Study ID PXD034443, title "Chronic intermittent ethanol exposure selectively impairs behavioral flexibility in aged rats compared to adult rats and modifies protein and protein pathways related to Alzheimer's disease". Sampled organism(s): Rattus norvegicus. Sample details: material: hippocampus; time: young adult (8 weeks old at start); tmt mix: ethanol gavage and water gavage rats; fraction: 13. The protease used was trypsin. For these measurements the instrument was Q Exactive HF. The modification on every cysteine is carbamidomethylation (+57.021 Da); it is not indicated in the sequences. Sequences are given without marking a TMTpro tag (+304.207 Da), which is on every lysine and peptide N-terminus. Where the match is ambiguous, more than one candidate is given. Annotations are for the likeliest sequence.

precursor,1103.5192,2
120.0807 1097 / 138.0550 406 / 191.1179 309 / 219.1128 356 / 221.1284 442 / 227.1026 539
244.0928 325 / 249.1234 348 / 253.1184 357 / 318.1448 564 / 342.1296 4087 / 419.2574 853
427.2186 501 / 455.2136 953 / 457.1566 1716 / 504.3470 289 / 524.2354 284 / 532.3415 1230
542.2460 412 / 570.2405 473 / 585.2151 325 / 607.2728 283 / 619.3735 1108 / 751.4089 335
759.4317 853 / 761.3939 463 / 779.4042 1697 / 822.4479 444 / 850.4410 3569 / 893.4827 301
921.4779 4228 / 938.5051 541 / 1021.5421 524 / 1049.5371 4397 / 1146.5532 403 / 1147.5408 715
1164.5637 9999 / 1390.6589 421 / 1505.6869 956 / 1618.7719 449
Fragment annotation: 1164.56 -> b8; 1049.54 -> b7; 921.48 -> b6; 342.13 -> internal-DPE; 850.44 -> b5; 457.16 -> internal-DPED; 779.40 -> b4; 532.34 -> b2; 619.37 -> b3; 120.08 -> imm. F; 1505.69 -> b11; 455.21 -> internal-PEDL; 419.26 -> b1; 1147.54 -> b8-NH3; 227.10 -> internal-PE; 1021.54 -> a7; 761.39 -> b4-H2O; 1618.77 -> b12; 822.45 -> a5; 221.13 -> internal-TF-CO; 1390.66 -> b10; 542.25 -> internal-PEDLS; 1146.55 -> b8-H2O; 253.12 -> y2; 219.11 -> internal-FA; 249.12 -> internal-TF; 751.41 -> a4; 244.09 -> internal-QD; 191.12 -> internal-FA-CO; 893.48 -> a6; 504.35 -> a2
Candidate sequences: {"NISCAAQDPEDLSTFAY": "99%"}
Formula: C89[13C]7H145N21[15N]2O34S
Explained intensity: 91%
Precursor neutral mass: 2205.024 Da
Cleavage: one end was not made by the enzyme